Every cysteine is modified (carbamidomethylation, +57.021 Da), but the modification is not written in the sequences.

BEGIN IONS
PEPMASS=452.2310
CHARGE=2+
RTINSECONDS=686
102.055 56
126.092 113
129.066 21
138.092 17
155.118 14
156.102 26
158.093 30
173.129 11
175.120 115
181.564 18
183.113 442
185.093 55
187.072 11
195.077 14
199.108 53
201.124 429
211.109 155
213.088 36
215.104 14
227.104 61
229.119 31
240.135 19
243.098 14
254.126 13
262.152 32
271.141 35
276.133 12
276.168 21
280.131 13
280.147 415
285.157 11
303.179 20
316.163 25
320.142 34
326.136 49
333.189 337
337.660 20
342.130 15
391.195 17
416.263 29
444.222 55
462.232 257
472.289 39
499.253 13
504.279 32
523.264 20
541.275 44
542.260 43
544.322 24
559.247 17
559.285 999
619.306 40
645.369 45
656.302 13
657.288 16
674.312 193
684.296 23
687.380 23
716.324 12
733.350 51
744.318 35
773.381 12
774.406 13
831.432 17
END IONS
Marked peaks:
175.120,y1 +R
262.152,y2 +S
391.195,y3 +E
504.279,y4 +I
619.306,y5 +D
733.350,y6 +N
285.157,b2 +K(+42.01)N
158.093,y1-NH3
716.324,y6-NH3
102.055,E immonium
126.092,K(ac)-NH3 immonium
Possible identities:
1. K(+42.01)NDIESR, highly likely
Calculated mass: 902.4458 Da
Precursor error: +1.9 ppm
Explained intensity: 10%
Backbone bonds with an ion: 6 of 6
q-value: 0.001
From protein: DNA mismatch repair protein MSH6 (MSH6, Q03834)
Residues: 666-672
Species: Saccharomyces cerevisiae
Residues whose order the peaks leave open: none
Probable second peptide in the scan: EVDPEGTR, charge 2, m/z 451.72; its peaks: b2 229.119, y2 276.168, y3 333.189, y4 462.232, y5 559.285, y6 674.312, y7 773.381

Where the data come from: Species of origin: Saccharomyces cerevisiae. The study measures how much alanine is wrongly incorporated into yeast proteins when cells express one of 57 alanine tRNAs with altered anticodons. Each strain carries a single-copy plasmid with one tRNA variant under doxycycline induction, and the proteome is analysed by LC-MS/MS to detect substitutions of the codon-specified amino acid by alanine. Recorded for this sample: material: cells; medium: medium lacking leucine and uracil. Protein digestion was performed with trypsin. The peptide ions were fragmented by HCD; the mass spectrometer was Orbitrap Eclipse.